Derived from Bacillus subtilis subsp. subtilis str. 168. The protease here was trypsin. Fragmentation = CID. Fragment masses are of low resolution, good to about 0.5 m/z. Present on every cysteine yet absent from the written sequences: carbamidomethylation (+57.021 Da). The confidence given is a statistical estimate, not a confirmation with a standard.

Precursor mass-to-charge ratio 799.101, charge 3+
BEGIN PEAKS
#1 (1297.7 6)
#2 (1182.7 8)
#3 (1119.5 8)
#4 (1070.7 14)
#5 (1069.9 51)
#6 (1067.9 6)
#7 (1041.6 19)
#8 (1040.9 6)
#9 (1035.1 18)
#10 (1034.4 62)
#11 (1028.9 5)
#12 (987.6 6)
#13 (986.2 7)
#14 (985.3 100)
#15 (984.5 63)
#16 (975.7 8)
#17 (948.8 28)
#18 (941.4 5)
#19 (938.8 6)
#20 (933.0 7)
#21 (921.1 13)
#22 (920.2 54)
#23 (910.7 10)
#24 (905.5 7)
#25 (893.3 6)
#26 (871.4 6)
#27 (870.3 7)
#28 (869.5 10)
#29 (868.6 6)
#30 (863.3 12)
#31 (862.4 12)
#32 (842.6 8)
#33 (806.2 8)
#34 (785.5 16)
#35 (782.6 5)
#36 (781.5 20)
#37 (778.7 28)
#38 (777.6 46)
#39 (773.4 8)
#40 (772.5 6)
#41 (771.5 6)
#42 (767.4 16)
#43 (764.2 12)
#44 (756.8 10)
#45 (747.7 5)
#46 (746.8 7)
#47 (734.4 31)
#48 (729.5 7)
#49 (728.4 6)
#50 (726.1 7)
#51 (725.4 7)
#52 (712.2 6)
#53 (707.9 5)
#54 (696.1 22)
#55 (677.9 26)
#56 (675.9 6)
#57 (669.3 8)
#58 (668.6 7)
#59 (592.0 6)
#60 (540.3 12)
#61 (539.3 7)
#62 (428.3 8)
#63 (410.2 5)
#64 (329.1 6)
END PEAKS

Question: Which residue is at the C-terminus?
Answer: Lysine, i.e. K.

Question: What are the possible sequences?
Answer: GTVAVEDIGYPELILRDGPGVPK, 99%

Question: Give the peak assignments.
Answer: b4 at 329.1; b5-18 at 410.2; b5 at 428.3; b6-18 at 539.3; y7 at 669.3; y13^2 at 696.1; b14^2 at 729.5; b8-18 at 767.4; y14^2 at 777.6; b8 at 785.5; y15^2 at 806.2; b9 at 842.6; y16^2 at 862.4; y17^2 at 920.2; y18-18^2 at 975.7; y18^2 at 984.5; y19^2 at 1034.4; y20^2 at 1069.9

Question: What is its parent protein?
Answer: Glutathione-independent formaldehyde dehydrogenase (yycR, Q45604), residues 18 to 40.

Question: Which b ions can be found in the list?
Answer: b4, b5, b8, b9 and b14.